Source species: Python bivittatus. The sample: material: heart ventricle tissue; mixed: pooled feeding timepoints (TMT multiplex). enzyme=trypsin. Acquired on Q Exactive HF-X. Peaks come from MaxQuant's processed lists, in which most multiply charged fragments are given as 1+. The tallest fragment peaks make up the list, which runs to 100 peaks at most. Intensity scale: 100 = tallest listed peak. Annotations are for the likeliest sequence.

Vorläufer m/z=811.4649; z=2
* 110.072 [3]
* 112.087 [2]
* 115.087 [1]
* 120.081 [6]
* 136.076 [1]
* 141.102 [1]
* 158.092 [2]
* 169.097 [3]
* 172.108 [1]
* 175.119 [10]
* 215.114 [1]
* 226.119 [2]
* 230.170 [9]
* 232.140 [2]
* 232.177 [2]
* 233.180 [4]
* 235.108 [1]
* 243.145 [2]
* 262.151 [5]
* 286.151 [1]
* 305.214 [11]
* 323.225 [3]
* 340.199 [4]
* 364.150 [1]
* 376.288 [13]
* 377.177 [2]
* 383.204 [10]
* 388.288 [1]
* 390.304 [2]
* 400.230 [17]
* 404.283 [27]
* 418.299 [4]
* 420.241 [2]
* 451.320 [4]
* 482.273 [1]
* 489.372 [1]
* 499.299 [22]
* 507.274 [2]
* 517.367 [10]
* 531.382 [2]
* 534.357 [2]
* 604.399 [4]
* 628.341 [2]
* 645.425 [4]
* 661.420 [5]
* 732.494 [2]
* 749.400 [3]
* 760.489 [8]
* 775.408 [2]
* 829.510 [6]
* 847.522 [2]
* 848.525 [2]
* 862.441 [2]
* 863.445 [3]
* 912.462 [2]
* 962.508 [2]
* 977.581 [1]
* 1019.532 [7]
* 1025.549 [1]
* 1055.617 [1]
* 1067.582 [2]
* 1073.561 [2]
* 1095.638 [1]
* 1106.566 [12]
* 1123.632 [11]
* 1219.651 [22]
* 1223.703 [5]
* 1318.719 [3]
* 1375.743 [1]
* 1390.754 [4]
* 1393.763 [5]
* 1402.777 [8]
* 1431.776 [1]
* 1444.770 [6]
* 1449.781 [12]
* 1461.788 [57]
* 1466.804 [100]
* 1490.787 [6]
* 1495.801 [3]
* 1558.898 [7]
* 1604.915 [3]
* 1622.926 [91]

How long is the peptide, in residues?
Residues: 13.

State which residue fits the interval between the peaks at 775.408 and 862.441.
The gap comes to 87.033. The residue that fits is serine (S), residue mass 87.032.

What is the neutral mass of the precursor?
The expression (m/z − 1.00728) × 2 evaluates to 1620.915 Da.

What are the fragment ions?
404.28 = b(1)+, 499.30 = y(5)+, 400.23 = y(4)+, 376.29 = a(1)+, 1123.63 = b(8)+, 305.21 = whole tag, 517.37 = b(2)+, 383.20 = y(4)-NH3+, 175.12 = y(1)+, 760.49 = b(5)+, 829.51 = b(6)-H2O+, 120.08 = immonium F, 661.42 = b(4)+, 604.40 = b(3)+, 732.49 = a(5)+, 862.44 = y(8)+, 775.41 = y(7)+, 847.52 = b(6)+, 158.09 = y(1)-NH3+, 628.34 = y(6)+, 112.09 = immonium R-NH3, 232.14 = y(2)+, 226.12 = internal PAG, 364.15 = internal SFE, 215.11 = y(2)-NH3+, 482.27 = y(5)-NH3+, 286.15 = y(3)-NH3+, 1095.64 = a(8)+, 489.37 = a(2)+

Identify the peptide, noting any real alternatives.
(+304.21)-VLSGVSFEVPAGR
Confidence: 0.99
Other possibilities: none in contention

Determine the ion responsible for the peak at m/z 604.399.
m/z 604.399: b(3)+, the first 3 residues (VLS), charge 1+.

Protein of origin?
Iron-sulfur clusters transporter ABCB7, mitochondrial (ABCB7, A0A9F5IDT6), residues 406 to 418.